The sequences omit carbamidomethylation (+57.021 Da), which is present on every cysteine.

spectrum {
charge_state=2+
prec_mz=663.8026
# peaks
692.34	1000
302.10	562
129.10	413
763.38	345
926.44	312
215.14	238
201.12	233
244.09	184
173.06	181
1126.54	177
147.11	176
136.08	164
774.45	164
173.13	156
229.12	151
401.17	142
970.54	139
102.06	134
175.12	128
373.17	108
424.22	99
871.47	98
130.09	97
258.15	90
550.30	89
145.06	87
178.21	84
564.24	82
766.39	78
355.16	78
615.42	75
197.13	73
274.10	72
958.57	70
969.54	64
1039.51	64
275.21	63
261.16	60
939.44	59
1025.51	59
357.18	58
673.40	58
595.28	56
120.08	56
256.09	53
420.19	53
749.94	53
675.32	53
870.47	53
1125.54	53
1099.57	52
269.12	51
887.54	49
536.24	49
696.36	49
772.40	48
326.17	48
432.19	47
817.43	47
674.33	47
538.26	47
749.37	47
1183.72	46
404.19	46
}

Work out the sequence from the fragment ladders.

The uncharged mass of the precursor at m/z 663.8026 (2+) is 1325.591 Da.

From a start of water plus a proton (19.018), the y ions read from the C-terminal end:
y1 147.11: +128.09 = K
y? 261.16: +114.05 = tentatively N, or G + G
y? 424.22: +163.06 = Y
y? 538.26: +114.04 = N
y? 595.28: +57.02 = G
y? 692.34: +97.06 = P
y? 763.38: +71.04 = A
y? 926.44: +163.06 = Y
y? 1025.51: +99.07 = V
From the last y ion to the whole peptide (MH+): 301.09 = a mass that would fit D + W

b ladder from the N-terminus, baseline proton = 1.007:
b2 173.06: +172.05 = a mass that would fit D + G
b3 302.10: +129.04 = E
b4 401.17: +99.07 = V

So far the sequence reads <172.05>EVYAPGNY<114.05>K, with masses in place of the unread parts.

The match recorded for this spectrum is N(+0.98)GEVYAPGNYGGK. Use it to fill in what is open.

172.05 = N(+0.98)G (calculated 172.048)
114.05 = GG (calculated 114.043)
Whole peptide: calculated 1325.589 Da, measured 1325.591.

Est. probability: 99%
Identified fragments: 102.06: imm E; 129.10: y1-H2O; 130.09: y1-NH3; 136.08: imm Y; 145.06: a2; 147.11: y1; 173.06: b2; 201.12: int. EV-CO; 229.12: int. EV; 261.16: y3; 269.12: int. PGN; 274.10: a3; 302.10: b3; 373.17: a4; 401.17: b4; 424.22: y4; 432.19: int. PGNY; 538.26: y5; 595.28: y6; 675.32: y7-NH3; 692.34: y7; 763.38: y8; 926.44: y9; 1025.51: y10